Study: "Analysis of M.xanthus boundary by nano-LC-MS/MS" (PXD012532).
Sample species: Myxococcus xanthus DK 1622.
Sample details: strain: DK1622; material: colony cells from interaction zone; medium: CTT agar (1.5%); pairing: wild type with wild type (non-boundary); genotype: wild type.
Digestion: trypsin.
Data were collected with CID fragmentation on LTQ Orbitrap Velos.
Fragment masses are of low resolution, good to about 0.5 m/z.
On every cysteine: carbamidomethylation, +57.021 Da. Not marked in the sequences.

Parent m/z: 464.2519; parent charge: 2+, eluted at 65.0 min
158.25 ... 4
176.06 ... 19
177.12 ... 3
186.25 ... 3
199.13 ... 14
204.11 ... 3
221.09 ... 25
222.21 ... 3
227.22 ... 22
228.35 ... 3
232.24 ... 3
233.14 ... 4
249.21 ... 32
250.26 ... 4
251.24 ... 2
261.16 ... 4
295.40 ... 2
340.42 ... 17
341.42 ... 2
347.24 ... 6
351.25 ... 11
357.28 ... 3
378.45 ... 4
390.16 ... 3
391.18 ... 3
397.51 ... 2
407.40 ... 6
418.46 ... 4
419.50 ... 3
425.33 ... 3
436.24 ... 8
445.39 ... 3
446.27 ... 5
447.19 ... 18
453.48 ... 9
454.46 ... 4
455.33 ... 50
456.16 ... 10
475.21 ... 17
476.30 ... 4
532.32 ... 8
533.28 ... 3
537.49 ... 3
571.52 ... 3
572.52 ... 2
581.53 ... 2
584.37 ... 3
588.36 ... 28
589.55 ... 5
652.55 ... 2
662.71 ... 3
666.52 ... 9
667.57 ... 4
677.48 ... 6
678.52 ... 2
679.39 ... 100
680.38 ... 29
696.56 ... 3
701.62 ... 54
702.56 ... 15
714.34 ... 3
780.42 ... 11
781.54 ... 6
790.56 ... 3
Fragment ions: {"204.11": "y2 +GK", "532.32": "y5 +NTL", "679.39": "y6 +F", "340.42": "y6^2+", "780.42": "y7 +T", "249.21": "b2 +FT", "221.09": "a2", "455.33": "precursor-H2O^2+", "533.28": "y5 iso1", "680.38": "y6 iso1"}
What it could be: {"FTFNTLGK": "99%"}
PTMs: none
Chemical formula: C44H66N10O12
Precursor mass error: +3.3 ppm
Backbone bonds with an ion: 4 of 7
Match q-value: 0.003
Protein: Lipoprotein (MXAN_6709, Q1CXP7)
Protein positions: 268-275
Protein's organism: Myxococcus xanthus
Neutral mass: 926.489 Da
Specificity: one end was not made by the enzyme
Order not fixed by the main ion series: N4-L6, G7-K8